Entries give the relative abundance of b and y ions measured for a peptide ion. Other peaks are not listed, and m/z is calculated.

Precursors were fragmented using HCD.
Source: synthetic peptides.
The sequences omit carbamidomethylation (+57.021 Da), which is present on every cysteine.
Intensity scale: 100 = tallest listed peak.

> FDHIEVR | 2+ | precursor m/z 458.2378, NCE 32
BEGIN PEAKS
<327.190, 100> <y5^2>
<516.314, 75> <y4>
<274.187, 47> <y2>
<403.230, 43> <y3>
<653.373, 32> <y5>
<384.704, 31> <y6^2>
<400.162, 25> <b3>
<175.119, 17> <y1>
<768.400, 13> <y6>
<263.103, 4> <b2>
<642.288, 4> <b5>
<513.246, 3> <b4>
END PEAKS

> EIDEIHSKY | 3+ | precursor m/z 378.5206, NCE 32
BEGIN PEAKS
<534.267, 100> <y4>
<182.081, 77> <y1>
<397.208, 58> <y3>
<446.214, 44> <y7^2>
<310.176, 35> <y2>
<267.637, 34> <y4^2>
<647.351, 32> <y5>
<324.179, 28> <y5^2>
<891.421, 7> <y7>
<243.134, 6> <b2>
<388.701, 6> <y6^2>
<776.394, 5> <y6>
<358.161, 4> <b3>
END PEAKS

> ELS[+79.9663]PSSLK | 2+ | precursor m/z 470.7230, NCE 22
BEGIN PEAKS
<531.314, 100> <y5>
<698.312, 71> <y6>
<147.113, 38> <y1>
<434.261, 37> <y4>
<347.229, 34> <y3>
<243.134, 25> <b2>
<260.197, 23> <y2>
<406.202, 11> <y7^2>
<410.132, 9> <b3>
<349.660, 7> <y6^2>
<266.160, 6> <y5^2>
<811.396, 3> <y7>
END PEAKS

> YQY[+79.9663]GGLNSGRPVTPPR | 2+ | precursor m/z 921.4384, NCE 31
BEGIN PEAKS
<369.224, 100> <y3>
<666.393, 86> <y6>
<1176.483, 42> <b10>
<654.363, 31> <y13^2>
<775.877, 29> <y14^2>
<470.272, 26> <y4>
<175.119, 18> <y1>
<1372.604, 18> <b12>
<540.799, 17> <y10^2>
<625.852, 17> <y12^2>
<1473.652, 12> <b13>
<292.129, 11> <b2>
<272.172, 6> <y2>
<966.548, 6> <y9>
<879.516, 5> <y8>
<535.159, 4> <b3>
<597.341, 4> <y11^2>
<876.329, 4> <b7>
<483.778, 3> <y9^2>
END PEAKS

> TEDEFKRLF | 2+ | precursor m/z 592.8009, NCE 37
BEGIN PEAKS
<954.504, 100> <y7>
<710.435, 55> <y5>
<839.477, 45> <y6>
<563.366, 41> <y4>
<231.098, 35> <b2>
<435.271, 26> <y3>
<346.124, 21> <b3>
<477.756, 15> <y7^2>
<1083.547, 14> <y8>
<166.086, 8> <y1>
<355.721, 8> <y5^2>
<542.277, 6> <y8^2>
<453.719, 4> <b7^2>
<475.167, 4> <b4>
<279.170, 3> <y2>
<420.242, 3> <y6^2>
<510.261, 3> <b8^2>
<906.432, 2> <b7>
<282.187, 1> <y4^2>
END PEAKS

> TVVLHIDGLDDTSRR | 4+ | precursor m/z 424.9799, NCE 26
BEGIN PEAKS
<428.881, 100> <y11^3>
<499.599, 69> <y13^3>
<574.289, 53> <y10^2>
<642.818, 45> <y11^2>
<466.576, 34> <y12^3>
<517.747, 29> <y9^2>
<460.233, 21> <y8^2>
<260.154, 17> <y4^2>
<532.622, 16> <y14^3>
<201.123, 15> <b2>
<317.667, 14> <y5^2>
<699.360, 12> <y12^2>
<634.327, 4> <y5>
<175.119, 3> <y1>
<519.300, 2> <y4>
<332.213, 1> <b6^2>
END PEAKS

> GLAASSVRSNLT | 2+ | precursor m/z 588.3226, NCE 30
BEGIN PEAKS
<863.458, 100> <y8>
<242.150, 67> <b3>
<171.113, 52> <b2>
<934.495, 48> <y9>
<776.426, 45> <y7>
<943.496, 32> <b10>
<472.251, 23> <b10^2>
<1005.532, 21> <y10>
<120.066, 18> <y1>
<313.187, 18> <b4>
<528.793, 18> <b11^2>
<689.394, 18> <y6>
<590.326, 13> <y5>
<233.150, 9> <y2>
<1056.580, 8> <b11>
<742.421, 7> <b8>
<434.225, 3> <y4>
END PEAKS

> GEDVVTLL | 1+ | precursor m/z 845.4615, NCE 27
BEGIN PEAKS
<401.167, 100> <b4>
<302.098, 65> <b3>
<500.235, 39> <b5>
<601.283, 33> <b6>
<714.367, 24> <b7>
<245.186, 15> <y2>
<187.071, 9> <b2>
<346.234, 6> <y3>
END PEAKS

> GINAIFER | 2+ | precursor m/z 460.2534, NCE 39
BEGIN PEAKS
<451.230, 100> <y3>
<749.394, 98> <y6>
<175.119, 95> <y1>
<564.314, 74> <y4>
<635.351, 51> <y5>
<171.113, 41> <b2>
<285.156, 35> <b3>
<304.162, 22> <y2>
<356.193, 8> <b4>
END PEAKS

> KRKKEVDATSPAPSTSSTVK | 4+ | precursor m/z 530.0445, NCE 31
BEGIN PEAKS
<572.328, 100> <b10^2>
<403.716, 59> <y8^2>
<656.373, 54> <b12^2>
<806.425, 36> <y8>
<709.373, 18> <y7>
<622.341, 11> <y6>
<528.812, 7> <b9^2>
<521.293, 5> <y5>
<620.854, 5> <b11^2>
<147.113, 3> <y1>
<434.261, 3> <y4>
<381.888, 2> <b10^3>
<414.238, 2> <b11^3>
<478.288, 2> <b8^2>
<487.761, 2> <y10^2>
<246.181, 1> <y2>
<347.229, 1> <y3>
<437.917, 1> <b12^3>
<877.463, 1> <y9>
END PEAKS